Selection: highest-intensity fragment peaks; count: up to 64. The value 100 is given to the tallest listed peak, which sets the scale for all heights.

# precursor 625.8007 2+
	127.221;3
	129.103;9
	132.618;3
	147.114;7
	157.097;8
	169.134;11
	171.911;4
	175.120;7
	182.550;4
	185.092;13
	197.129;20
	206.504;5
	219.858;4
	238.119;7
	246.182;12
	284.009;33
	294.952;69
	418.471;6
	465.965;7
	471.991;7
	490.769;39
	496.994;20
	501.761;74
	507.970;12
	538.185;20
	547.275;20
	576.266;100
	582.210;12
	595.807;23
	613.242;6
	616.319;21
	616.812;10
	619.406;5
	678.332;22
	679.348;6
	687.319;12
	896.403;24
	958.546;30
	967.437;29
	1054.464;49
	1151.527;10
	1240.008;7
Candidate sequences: {"VPSASMSSEEVK": "very strong, 99%"}
Mods: none; Organism: Homo sapiens; Measured neutral mass: 1249.587 Da; Residues whose order the peaks leave open: S5-M6, S7-E10
Ion assignments: y1-H2O at 129.103, y1 at 147.114, a2 at 169.134, b2 at 197.129, y2 at 246.182, y11 2+ at 576.266, y6 at 678.332, y8 at 896.403, y9 at 967.437, y10 at 1054.464, y11 at 1151.527

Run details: Biological source: Homo sapiens. Proteins were proteolysed with trypsin. MS2 fragmentation method: HCD.